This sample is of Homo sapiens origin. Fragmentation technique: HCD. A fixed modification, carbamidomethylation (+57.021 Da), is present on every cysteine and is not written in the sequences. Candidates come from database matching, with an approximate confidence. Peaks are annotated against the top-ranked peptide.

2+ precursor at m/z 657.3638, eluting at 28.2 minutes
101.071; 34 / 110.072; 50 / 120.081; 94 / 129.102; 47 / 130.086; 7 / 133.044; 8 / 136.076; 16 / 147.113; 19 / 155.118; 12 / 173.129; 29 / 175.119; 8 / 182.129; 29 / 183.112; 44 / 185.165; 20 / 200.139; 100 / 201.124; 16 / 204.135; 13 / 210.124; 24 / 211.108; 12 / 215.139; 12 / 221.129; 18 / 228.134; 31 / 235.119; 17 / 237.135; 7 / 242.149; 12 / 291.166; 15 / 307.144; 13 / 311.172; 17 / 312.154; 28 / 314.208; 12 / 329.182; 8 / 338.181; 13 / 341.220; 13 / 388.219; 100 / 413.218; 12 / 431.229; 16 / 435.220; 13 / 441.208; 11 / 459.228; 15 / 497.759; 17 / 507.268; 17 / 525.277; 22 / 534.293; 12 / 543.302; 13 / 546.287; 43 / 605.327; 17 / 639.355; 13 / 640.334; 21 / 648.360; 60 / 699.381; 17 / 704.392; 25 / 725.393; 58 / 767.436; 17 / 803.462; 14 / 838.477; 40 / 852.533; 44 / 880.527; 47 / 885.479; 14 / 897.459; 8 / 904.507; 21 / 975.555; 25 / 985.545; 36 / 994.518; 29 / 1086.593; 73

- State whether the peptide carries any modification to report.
  Negative.

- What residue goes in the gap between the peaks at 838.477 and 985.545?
  The difference is 147.068, which corresponds to phenylalanine (F), residue mass 147.068.

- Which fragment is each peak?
  147.113 [y1 +K], 204.135 [y2 +G], 291.166 [y3 +S], 388.219 [y4 +P], 525.277 [y5 +H], 725.393 [y7 +SI], 838.477 [y8 +L], 985.545 [y9 +F], 1086.593 [y10 +T], 228.134 [b2 +QV], 329.182 [b3 +T], 129.102 [y1-H2O], 130.086 [y1-NH3], 507.268 [y5-H2O], 210.124 [b2-H2O], 211.108 [b2-NH3], 311.172 [b3-H2O], 312.154 [b3-NH3], 459.228 [b4-NH3], 101.071 [a1], 200.139 [a2], 648.360 [parent-H2O(2+)], 173.129 [internal VT-CO], 183.112 [internal VT-H2O], 201.124 [internal VT], 235.119 [internal HP], 314.208 [internal LSI], 338.181 [internal SIH], 110.072 [immonium H], 120.081 [immonium F]

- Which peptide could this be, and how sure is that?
  QVTFLSIHPSGK [very strong, 99%]

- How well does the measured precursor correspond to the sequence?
  A theoretical m/z of 657.3642 puts the error at -0.7 ppm.

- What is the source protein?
  p21-activated protein kinase-interacting protein 1 (PAK1IP1, Q9NWT1), residues 125 to 136.

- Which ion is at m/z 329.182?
  That peak, m/z 329.182, is b3: the first 3 residues (QVT), charge 1+.